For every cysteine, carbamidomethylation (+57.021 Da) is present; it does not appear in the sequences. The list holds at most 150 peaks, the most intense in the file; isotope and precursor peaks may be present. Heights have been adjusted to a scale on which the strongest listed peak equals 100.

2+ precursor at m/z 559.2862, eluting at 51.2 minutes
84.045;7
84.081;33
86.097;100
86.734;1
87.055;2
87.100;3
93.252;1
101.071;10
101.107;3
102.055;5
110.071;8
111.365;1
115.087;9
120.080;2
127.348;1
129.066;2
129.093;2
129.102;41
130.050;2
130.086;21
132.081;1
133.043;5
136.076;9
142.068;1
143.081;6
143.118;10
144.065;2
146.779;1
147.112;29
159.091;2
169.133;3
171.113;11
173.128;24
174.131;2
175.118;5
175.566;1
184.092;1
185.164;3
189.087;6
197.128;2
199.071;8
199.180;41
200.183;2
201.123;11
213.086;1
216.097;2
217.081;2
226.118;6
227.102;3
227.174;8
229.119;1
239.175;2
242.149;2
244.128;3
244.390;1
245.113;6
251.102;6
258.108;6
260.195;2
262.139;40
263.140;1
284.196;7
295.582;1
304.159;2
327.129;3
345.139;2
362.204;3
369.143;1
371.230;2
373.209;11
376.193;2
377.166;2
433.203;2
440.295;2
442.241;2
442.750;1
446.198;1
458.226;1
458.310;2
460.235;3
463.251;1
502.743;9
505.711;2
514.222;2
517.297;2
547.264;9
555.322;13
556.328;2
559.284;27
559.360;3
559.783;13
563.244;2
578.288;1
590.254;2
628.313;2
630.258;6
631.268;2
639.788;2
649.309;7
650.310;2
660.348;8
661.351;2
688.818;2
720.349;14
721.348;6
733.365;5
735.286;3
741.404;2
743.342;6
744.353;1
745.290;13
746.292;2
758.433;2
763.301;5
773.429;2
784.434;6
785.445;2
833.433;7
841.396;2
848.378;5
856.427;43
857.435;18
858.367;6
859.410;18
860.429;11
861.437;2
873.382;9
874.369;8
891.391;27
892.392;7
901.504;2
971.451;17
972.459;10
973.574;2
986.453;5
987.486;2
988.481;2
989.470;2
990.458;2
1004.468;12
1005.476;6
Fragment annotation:
mz,ion
147.112,y1
262.139,y2
377.166,y3
563.244,y4
891.391,y7
446.198,y7++
1004.468,y8
502.743,y8++
227.174,b2
284.196,b3
440.295,b4
555.322,b5
741.404,b6
856.427,b7
971.451,b8
129.102,y1-H2O
130.086,y1-NH3
244.128,y2-H2O
245.113,y2-NH3
873.382,y7-H2O
874.369,y7-NH3
986.453,y8-H2O
362.204,b6-H2O++
199.180,a2
559.284,parent++
143.118,internal-IG-CO
171.113,internal-IG
442.241,internal-IGRD
84.081,immonium K-NH3
86.097,immonium L/I
101.107,immonium K
159.091,immonium W
87.100,immonium L/I iso1
200.183,a2 iso1
263.140,y2 iso1
556.328,b5 iso1
559.783,parent++ iso1
857.435,b7 iso1
892.392,y7 iso1
972.459,b8 iso1
1005.476,y8 iso1
Call: LIGRDWDDK
Confidence: 99%
PTMs: none
Theoretical neutral mass: 1116.5564 Da
Mass error: +1.3 ppm
Matched intensity: 60%
Neutral mass: 1116.558 Da
Order not fixed by the main ion series: none

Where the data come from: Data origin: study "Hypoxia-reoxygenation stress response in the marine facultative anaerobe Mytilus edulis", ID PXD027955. Taxonomy: Mytilus edulis. Conditions of this sample: material: digestive gland mitochondria; extract: phosphoprotein enrichment; treatment: hypoxia-reoxygenation (10 min anoxia, 15 min reoxygenation). Proteins were cut into peptides with trypsin. Instrument of acquisition: Q Exactive.